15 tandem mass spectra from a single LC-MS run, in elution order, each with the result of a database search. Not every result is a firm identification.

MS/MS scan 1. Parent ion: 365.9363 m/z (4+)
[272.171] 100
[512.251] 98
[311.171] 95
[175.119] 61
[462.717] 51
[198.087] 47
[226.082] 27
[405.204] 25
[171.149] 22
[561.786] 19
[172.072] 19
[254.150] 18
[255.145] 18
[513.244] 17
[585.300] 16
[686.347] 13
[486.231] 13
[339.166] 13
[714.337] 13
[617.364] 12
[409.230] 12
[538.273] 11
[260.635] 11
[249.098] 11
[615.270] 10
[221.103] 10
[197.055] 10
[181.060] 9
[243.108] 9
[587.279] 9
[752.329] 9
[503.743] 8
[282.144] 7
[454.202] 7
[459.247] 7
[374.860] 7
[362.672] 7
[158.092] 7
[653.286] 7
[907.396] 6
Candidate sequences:
1) GD(-18.01)AIVVDRDEHPR, probability 85%
2) other, probability 15%
Labelled peaks: {"y1-NH3": 158.092, "y1": 175.119, "a3": 198.087, "b3": 226.082, "y2-NH3": 255.145, "y4-H2O++": 260.635, "y2": 272.171, "int D(-18.01)AI": 282.144, "a4": 311.171, "b4": 339.166, "y9+++": 374.860, "y6++": 405.204, "y3": 409.230, "y7-NH3++": 454.202, "y7++": 462.717, "int VDRD": 486.231, "y8-NH3++": 503.743, "y8++": 512.251, "y4": 538.273, "y9++": 561.786, "y7-NH3": 907.396}

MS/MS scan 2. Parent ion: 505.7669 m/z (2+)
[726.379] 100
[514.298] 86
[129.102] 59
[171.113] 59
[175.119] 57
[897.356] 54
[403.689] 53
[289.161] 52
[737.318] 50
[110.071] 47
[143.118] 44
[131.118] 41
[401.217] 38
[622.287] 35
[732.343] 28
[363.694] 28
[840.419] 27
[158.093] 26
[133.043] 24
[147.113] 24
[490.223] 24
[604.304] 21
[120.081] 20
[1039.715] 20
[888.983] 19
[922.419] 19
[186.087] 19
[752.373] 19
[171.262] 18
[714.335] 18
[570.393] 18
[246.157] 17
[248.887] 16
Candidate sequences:
1) VANPDLPER, probability 99%
Labelled peaks: {"a2": 143.118, "y1-NH3": 158.093, "b2": 171.113, "y1": 175.119, "y6++": 363.694, "y3": 401.217, "y4": 514.298, "y6": 726.379, "y7": 840.419}

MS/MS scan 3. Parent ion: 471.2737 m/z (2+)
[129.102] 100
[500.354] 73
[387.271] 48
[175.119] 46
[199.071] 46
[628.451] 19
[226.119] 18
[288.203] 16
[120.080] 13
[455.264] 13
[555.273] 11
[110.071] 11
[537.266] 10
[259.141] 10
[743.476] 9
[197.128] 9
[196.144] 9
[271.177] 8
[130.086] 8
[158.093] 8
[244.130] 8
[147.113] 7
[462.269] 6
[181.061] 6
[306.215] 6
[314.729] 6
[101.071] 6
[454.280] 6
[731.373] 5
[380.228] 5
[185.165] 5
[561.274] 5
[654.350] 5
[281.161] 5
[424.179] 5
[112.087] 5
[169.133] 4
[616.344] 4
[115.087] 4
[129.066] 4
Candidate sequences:
1) TN(-17.03)DKLVLR, probability 75%
2) other, probability 25%
Labelled peaks: {"immonium R-NH3": 112.087, "y1-NH3": 158.093, "y1": 175.119, "b2-H2O": 181.061, "b2": 199.071, "int DK": 244.130, "y2-NH3": 271.177, "y2": 288.203, "y5-NH3++": 306.215, "y5++": 314.729, "y3": 387.271, "b4-H2O": 424.179, "prec-H2O++": 462.269, "y4": 500.354, "b5-H2O": 537.266, "b5": 555.273, "y5": 628.451, "b6": 654.350, "y6": 743.476}

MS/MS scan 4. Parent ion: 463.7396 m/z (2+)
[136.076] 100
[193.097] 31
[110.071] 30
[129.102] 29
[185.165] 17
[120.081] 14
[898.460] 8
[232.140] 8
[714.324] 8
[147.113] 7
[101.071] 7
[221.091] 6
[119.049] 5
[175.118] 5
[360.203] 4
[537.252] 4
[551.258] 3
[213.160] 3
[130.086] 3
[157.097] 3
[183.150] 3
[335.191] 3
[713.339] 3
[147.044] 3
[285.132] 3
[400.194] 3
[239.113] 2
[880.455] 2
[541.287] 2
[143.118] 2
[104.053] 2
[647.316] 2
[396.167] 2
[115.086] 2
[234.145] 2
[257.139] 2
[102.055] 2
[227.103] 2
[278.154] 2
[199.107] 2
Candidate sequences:
1) IVYGFN(+0.98)GR, probability 40%
2) other, probability 60%
Labelled peaks: {"immonium F": 120.081, "immonium Y": 136.076, "y1": 175.118, "a2": 185.165, "int YG-CO": 193.097, "b2": 213.160, "int YG": 221.091, "y2": 232.140, "y5": 551.258, "y6": 714.324}

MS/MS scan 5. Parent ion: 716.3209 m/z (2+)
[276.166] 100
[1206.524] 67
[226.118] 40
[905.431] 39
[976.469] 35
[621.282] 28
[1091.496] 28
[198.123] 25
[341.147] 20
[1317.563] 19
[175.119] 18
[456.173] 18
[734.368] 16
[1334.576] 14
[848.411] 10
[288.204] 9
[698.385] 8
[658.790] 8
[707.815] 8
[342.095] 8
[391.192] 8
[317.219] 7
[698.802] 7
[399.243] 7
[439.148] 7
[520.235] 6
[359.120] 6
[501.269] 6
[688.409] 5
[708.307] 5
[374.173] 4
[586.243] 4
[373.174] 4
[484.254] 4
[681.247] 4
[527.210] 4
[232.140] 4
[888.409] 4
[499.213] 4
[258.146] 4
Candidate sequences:
1) PQDDAGNITEDTR, probability 99%
Labelled peaks: {"y1": 175.119, "a2": 198.123, "b2": 226.118, "y2": 276.166, "b3": 341.147, "int QDD": 359.120, "y3": 391.192, "b4-NH3": 439.148, "b4": 456.173, "a5": 499.213, "y4": 520.235, "b5": 527.210, "y5": 621.282, "y12-H2O++": 658.790, "b7-NH3": 681.247, "y6": 734.368, "y7": 848.411, "y8-NH3": 888.409, "y8": 905.431, "y9": 976.469, "y10": 1091.496, "y11": 1206.524, "y12-NH3": 1317.563, "y12": 1334.576}

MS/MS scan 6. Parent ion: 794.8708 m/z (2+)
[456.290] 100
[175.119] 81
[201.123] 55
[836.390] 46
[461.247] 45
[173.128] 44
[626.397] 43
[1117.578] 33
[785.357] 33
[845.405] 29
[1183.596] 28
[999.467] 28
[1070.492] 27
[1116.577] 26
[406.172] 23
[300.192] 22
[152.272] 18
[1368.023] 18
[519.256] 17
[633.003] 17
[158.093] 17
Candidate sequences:
1) NYQLAYPYN(+0.98)TQGR, probability 98%
Labelled peaks: {"y1-NH3": 158.093, "y1": 175.119, "b3": 406.172, "y4": 461.247, "b4": 519.256, "y7": 836.390, "y9": 1070.492}

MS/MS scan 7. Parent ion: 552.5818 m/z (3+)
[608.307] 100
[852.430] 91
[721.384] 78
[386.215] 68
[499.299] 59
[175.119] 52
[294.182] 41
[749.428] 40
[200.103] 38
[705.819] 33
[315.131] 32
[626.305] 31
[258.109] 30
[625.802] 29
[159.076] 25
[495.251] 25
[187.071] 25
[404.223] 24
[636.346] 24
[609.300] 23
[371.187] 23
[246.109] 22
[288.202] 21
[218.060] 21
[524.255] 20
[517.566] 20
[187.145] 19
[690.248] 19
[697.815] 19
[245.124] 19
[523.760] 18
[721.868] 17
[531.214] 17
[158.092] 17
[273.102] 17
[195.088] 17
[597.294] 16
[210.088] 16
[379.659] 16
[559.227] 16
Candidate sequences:
1) SGTC(+57.02)GFGHMLGEQFK, probability 99%
Labelled peaks: {"b3": 246.109, "y2": 294.182, "int GEQ": 315.131, "y8++": 495.251, "y9++": 523.760, "y10++": 597.294, "y5": 608.307, "y11++": 625.802, "y11++ 13C": 626.305, "y12++": 705.819, "y6": 721.384, "y7": 852.430}

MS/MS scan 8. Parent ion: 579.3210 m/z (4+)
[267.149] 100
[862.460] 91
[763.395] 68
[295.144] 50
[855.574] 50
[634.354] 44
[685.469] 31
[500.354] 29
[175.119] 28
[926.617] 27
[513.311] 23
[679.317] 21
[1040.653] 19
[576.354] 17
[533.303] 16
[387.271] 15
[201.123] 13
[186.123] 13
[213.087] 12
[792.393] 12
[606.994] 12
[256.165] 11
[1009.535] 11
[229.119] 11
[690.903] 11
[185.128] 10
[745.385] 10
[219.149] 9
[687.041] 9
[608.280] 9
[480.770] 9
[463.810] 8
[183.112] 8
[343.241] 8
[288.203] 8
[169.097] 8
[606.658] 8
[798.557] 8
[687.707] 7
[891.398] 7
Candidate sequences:
1) AAIAGLHGENPDQNAGIK(+57.02)IVLR, probability 90%
Labelled peaks: {"y1": 175.119, "b3": 256.165, "y2": 288.203, "y5++": 343.241, "y3": 387.271, "y8++": 463.810, "y4": 500.354, "y10-NH3++": 576.354, "y16+++": 606.658, "y16+++ 13C": 606.994, "y5": 685.469, "y19+++": 687.041, "y12++": 690.903, "y6": 798.557, "y7": 855.574, "y8": 926.617, "y9": 1040.653}

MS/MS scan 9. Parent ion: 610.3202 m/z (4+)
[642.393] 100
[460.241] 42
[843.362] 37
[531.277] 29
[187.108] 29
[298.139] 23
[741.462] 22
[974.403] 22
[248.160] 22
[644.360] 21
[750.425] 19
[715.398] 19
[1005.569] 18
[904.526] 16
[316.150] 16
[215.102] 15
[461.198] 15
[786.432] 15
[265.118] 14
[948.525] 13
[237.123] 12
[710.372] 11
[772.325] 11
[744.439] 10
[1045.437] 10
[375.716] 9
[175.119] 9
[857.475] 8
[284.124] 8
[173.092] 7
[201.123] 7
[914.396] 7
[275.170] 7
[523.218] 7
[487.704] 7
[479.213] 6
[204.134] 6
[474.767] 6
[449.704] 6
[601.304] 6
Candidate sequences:
1) EKIEQYGLTAEDLGFGGK(+57.02)AVAGK, probability 35%
2) other, probability 65%
Labelled peaks: {"y2-NH3": 187.108, "y2": 204.134, "y3": 275.170, "y10++": 474.767, "y8": 744.439, "y10": 948.525}

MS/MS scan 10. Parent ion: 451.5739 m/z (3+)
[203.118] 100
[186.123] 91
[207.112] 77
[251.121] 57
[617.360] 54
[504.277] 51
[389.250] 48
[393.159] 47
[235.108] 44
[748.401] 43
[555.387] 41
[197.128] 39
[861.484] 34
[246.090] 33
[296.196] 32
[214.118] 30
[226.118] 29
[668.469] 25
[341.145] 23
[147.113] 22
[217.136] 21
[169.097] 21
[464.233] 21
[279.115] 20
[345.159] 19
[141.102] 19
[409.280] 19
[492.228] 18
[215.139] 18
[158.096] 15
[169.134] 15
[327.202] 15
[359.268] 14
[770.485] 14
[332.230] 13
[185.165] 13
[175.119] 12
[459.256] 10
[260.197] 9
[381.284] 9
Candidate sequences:
1) FMNVLMLDGK(+57.02)K, probability 70%
2) other, probability 30%
Labelled peaks: {"y1": 147.113, "a2": 251.121, "b2": 279.115, "int NVL": 327.202, "y2": 332.230, "int MNV": 345.159, "y3": 389.250, "b3": 393.159, "a4": 464.233, "b4": 492.228, "y4": 504.277, "y5": 617.360, "y6": 748.401, "y7": 861.484}

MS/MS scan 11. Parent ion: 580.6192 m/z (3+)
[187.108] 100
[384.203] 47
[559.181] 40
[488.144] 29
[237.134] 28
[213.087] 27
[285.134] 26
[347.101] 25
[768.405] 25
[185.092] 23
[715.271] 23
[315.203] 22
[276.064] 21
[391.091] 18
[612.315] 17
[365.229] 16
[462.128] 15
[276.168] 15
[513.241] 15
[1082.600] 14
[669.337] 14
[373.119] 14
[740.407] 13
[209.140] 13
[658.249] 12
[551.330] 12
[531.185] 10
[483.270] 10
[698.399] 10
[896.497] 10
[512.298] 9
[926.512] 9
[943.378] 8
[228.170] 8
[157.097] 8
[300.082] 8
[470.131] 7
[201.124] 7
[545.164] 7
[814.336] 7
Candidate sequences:
1) PDC(+57.02)DAVGVEVFHVKPA, probability 99%
Labelled peaks: {"int VG": 157.097, "a2": 185.092, "y2": 187.108, "int HV-CO": 209.140, "b2": 213.087, "int VK": 228.170, "int HV": 237.134, "int DC(+57.02)": 276.064, "y5++": 276.168, "int FH": 285.134, "y3": 315.203, "int C(+57.02)DA": 347.101, "int HVK": 365.229, "b3": 373.119, "int VFH": 384.203, "int DC(+57.02)D": 391.091, "int DC(+57.02)DA": 462.128, "b4-H2O": 470.131, "int VFHV": 483.270, "b4": 488.144, "int FHVK": 512.298, "a5": 531.185, "y5": 551.330, "b5": 559.181, "b6": 658.249, "y6": 698.399, "b7": 715.271, "b8": 814.336, "y8": 926.512, "b9": 943.378, "y10": 1082.600}

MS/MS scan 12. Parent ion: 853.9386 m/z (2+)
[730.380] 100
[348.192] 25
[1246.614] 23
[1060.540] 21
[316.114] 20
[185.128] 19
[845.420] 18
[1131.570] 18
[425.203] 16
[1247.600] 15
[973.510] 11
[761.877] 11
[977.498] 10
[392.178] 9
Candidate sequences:
1) LAYLDASKDPSLGNSR, probability 99%
Labelled peaks: {"b2": 185.128, "b3": 348.192, "y7": 730.380, "y14++": 761.877, "y8": 845.420, "y9": 973.510, "b9": 977.498, "y10": 1060.540, "y11": 1131.570, "y12": 1246.614}

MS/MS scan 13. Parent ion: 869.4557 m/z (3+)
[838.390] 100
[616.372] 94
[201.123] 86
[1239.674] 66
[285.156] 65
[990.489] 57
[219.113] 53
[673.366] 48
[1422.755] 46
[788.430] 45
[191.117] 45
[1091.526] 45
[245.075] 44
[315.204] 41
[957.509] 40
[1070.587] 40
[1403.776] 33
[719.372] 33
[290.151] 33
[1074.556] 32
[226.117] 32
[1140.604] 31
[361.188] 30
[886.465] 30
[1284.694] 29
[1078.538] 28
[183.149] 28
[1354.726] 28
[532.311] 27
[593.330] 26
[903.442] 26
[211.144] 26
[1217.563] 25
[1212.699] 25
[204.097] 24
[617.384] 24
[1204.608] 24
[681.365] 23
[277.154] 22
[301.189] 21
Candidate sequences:
1) AFAAVAGDRPIAVYITSDGN(+0.98)AIVGTR, probability 90%
Labelled peaks: {"a2": 191.117, "b2": 219.113, "b3": 290.151, "b4": 361.188, "y6": 616.372, "y8": 788.430, "y9": 903.442, "y10": 990.489, "y11": 1091.526, "b12": 1140.604, "y12": 1204.608, "b13": 1239.674}

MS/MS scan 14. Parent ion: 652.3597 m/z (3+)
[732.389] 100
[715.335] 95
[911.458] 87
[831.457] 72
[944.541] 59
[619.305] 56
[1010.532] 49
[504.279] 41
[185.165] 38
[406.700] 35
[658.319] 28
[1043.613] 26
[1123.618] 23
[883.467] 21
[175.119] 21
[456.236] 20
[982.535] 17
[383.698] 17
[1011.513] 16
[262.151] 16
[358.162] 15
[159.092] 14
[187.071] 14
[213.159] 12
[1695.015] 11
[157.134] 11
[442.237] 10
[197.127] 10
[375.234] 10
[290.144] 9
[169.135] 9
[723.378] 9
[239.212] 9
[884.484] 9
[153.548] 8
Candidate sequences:
1) RASEVDGPVVLVIDELSR selected as M+1, probability 99%
Labelled peaks: {"int PV-CO": 169.135, "y1": 175.119, "int VL-CO": 185.165, "int PV": 197.127, "int VL": 213.159, "y2": 262.151, "int IDE": 358.162, "y3": 375.234, "b8++": 406.700, "b9++": 456.236, "y4": 504.279, "y5": 619.305, "b6": 658.319, "b7": 715.335, "y6": 732.389, "y7": 831.457, "a9": 883.467, "b9": 911.458, "y8": 944.541, "a10": 982.535, "b10": 1010.532, "y9": 1043.613, "b11": 1123.618}

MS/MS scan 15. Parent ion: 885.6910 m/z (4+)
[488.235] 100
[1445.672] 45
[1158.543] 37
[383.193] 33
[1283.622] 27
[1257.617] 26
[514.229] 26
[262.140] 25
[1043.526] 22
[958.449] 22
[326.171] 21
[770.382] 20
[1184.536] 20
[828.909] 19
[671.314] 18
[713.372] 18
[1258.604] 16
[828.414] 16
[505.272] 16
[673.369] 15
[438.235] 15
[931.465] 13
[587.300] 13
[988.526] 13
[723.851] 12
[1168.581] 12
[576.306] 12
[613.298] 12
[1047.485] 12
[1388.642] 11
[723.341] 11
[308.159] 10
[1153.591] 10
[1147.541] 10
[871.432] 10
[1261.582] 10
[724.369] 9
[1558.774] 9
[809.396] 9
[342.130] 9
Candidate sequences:
1) TLGHTPLNATFFDTLTLETGFNTDAFHASATAR selected as M+1, probability 60%
2) other, probability 40%
Labelled peaks: {"y5": 505.272, "y6": 576.306, "y9": 931.465, "y11": 1147.541, "b11": 1153.591, "y12": 1261.582, "b12-NH3": 1283.622}

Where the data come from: Organism(s): Cupriavidus metallidurans CH34. Conditions of this sample: medium: Tris-buffered mineral salt medium with sodium gluconate. Proteins were proteolysed with trypsin. Instrument and fragmentation method: Orbitrap Exploris 480, HCD.